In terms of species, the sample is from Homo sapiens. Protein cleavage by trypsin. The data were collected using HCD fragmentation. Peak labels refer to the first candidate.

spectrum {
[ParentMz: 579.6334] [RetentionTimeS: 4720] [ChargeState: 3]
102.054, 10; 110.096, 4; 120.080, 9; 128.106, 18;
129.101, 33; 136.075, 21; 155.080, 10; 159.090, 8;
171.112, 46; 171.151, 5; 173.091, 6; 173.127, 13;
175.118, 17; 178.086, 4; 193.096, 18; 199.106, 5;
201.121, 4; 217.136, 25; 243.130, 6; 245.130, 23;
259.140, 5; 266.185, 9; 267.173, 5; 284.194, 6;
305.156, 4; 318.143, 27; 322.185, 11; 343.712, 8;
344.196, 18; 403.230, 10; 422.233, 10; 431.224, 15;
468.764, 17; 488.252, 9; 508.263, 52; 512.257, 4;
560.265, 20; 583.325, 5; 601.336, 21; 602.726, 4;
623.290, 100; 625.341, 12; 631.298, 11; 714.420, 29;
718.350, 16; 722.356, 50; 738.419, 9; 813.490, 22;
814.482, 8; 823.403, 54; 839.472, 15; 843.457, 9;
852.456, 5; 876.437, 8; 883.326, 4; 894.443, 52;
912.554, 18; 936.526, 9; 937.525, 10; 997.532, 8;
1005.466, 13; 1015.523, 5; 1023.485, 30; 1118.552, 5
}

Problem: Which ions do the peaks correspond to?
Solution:
175.118 y1
322.185 y2
508.263 y3
623.290 y4
722.356 y5
823.403 y6
894.443 y7
1023.485 y8
284.194 b2
601.336 b5
714.420 b6
843.457 b7
422.233 b7^2
305.156 y2-NH3
876.437 y7-H2O
1005.466 y8-H2O
1118.552 y9-H2O
560.265 y9-NH3^2
718.350 y12-H2O^2
266.185 b2-H2O
267.173 b2-NH3
583.325 b5-H2O
997.532 b9-H2O
128.106 a1
155.080 internal PG
173.091 internal AT
173.127 internal TV-CO
201.121 internal TV
318.143 internal PGY
431.224 internal PGYL
102.054 immonium E
120.080 immonium F
136.075 immonium Y
159.090 immonium W

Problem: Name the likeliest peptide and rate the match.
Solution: (ac)-LKPGYLEATVDWFR (0.90)

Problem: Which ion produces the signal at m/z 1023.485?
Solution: The peak at m/z 1023.485 comes from y8, that is, the last 8 residues (EATVDWFR), charge 1+.

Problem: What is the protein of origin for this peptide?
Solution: Inorganic pyrophosphatase (PPA1, Q15181), residues 178 to 191.

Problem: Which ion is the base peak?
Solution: At m/z 623.290: y4, corresponding to the last 4 residues (DWFR), charge 1+.

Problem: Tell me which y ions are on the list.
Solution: y1, y2, y3, y4, y5, y6, y7 and y8.